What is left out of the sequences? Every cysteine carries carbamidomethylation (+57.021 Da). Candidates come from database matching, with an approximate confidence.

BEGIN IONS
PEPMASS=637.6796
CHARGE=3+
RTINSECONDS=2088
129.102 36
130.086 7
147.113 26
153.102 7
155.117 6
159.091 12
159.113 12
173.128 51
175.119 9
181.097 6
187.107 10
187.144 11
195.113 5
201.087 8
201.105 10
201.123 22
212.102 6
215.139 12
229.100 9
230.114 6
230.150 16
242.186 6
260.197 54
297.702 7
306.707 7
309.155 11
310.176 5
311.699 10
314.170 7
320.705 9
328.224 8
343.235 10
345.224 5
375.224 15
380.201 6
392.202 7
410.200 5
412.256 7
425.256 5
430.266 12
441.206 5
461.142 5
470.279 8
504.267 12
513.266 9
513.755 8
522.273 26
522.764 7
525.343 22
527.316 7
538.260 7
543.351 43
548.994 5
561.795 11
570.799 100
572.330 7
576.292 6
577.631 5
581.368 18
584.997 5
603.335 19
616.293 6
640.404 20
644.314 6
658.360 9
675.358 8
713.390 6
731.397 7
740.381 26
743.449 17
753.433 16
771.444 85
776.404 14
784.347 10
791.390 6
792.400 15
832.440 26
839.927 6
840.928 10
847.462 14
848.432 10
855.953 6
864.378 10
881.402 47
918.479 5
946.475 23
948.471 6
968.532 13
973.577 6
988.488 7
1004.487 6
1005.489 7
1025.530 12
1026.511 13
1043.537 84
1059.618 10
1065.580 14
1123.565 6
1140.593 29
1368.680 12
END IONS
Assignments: 570.799 y10++ | 771.444 b7 | 1043.537 y9 | 260.197 y2 | 173.128 a2 | 543.351 b5 | 129.102 y1-H2O | 1140.593 y10 | 522.273 y9++ | 832.440 y7 | 147.113 y1 | 525.343 b5-H2O | 201.123 b2 | 640.404 b6 | 603.335 y5 | 743.449 a7 | 230.150 int. TK | 753.433 b7-H2O | 375.224 y3 | 1026.511 y9-NH3 | 1025.530 y9-H2O | 430.266 b4 | 504.267 y4 | 1368.680 y12 | 215.139 int. LT | 187.144 int. LT-CO | 561.795 y10-H2O++ | 309.155 int. PPN | 201.105 int. PM-CO | 311.699 b6-H2O++ | 343.235 int. LTK | 513.266 y9-H2O++ | 320.705 b6++ | 229.100 int. PM | 470.279 int. KLPM | 513.755 y9-NH3++ | 412.256 b4-H2O | 130.086 y1-NH3 | 731.397 y6 | 538.260 int. PPNTQ | 212.102 int. PN | 242.186 y2-H2O | 230.114 int. TQ | 1123.565 y10-NH3 | 855.953 y15++ | 441.206 int. PNTQ | 410.200 int. PPNT | 195.113 int. PP
ID: SLTKLPMPPNTQVEDLK - near certain
PTMs: none
Molecular formula: C84H143N21O27S
Calculated mass: 1910.0183 Da
Precursor mass error: -0.7 ppm
Backbone bonds with an ion: 13 of 16
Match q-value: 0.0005

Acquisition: Protein cleavage by trypsin. Source instrument: Orbitrap Fusion.